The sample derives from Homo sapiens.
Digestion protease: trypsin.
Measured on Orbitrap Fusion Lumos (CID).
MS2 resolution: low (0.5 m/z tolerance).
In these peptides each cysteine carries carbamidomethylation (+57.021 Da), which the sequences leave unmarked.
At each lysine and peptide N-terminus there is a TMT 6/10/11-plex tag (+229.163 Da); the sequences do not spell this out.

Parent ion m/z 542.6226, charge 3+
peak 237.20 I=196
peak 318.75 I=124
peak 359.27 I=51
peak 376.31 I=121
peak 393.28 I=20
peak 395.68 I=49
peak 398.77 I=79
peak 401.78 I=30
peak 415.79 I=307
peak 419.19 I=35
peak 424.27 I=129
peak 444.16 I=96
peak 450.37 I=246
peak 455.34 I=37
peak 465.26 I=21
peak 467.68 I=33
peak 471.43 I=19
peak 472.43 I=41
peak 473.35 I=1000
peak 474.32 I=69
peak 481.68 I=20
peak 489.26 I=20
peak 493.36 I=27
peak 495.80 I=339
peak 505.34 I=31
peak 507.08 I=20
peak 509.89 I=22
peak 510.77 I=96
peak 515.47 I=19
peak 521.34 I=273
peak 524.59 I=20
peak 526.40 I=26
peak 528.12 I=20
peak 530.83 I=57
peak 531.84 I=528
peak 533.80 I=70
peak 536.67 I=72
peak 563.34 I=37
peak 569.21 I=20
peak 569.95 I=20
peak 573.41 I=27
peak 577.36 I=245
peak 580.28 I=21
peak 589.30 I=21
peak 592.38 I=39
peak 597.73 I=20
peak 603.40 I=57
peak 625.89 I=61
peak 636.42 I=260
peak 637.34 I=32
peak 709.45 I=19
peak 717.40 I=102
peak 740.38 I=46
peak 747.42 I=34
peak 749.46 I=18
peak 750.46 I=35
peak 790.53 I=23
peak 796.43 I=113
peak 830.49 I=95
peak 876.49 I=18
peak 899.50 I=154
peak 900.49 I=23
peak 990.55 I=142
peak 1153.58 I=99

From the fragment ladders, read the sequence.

The precursor at m/z 542.6226 with charge 3+ has a neutral mass of 1624.846 Da.

Start at 19.018 (water plus a proton) and follow the y series from the C-terminus:
y1 376.31: +357.29 = K(+229.16)
y2 473.35: +97.04 = P
y3 636.42: +163.07 = Y
y4 796.43: +160.01 = C(+57.02)
Beyond the last y ion, up to the whole peptide (MH+): 829.42 = a stretch of undetermined residues

b ions in order from the N-terminus, measured from a proton (1.007):
b? 589.30: +588.29 = a stretch of undetermined residues
b? 717.40: +128.10 = Q
b? 830.49: +113.09 = L/I
b? 990.55: +160.06 = C(+57.02)
b? 1153.58: +163.03 = Y
What is left from the last b ion to MH+ less water: 454.26 = maybe K(+229.16) + P; order not shown

From these steps alone: (588.29 Da)QLCYPK. Read L as L or I.

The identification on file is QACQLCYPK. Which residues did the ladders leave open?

(+229.16)-QAC(+57.02) accounts for the 588.29 gap (calc. 588.289).
The whole peptide comes to 1624.847 Da, against 1624.846 measured.

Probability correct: 0.99
Peaks accounted for: [(376.31, "y1"), (473.35, "y2"), (237.20, "y2²⁺"), (636.42, "y3"), (318.75, "y3²⁺"), (796.43, "y4"), (398.77, "y4²⁺"), (589.30, "b3"), (717.40, "b4"), (830.49, "b5"), (415.79, "b5²⁺"), (990.55, "b6"), (495.80, "b6²⁺"), (1153.58, "b7"), (577.36, "b7²⁺"), (510.77, "y6-NH3²⁺ or y6-H2O²⁺"), (474.32, "y2+i"), (637.34, "y3+i")]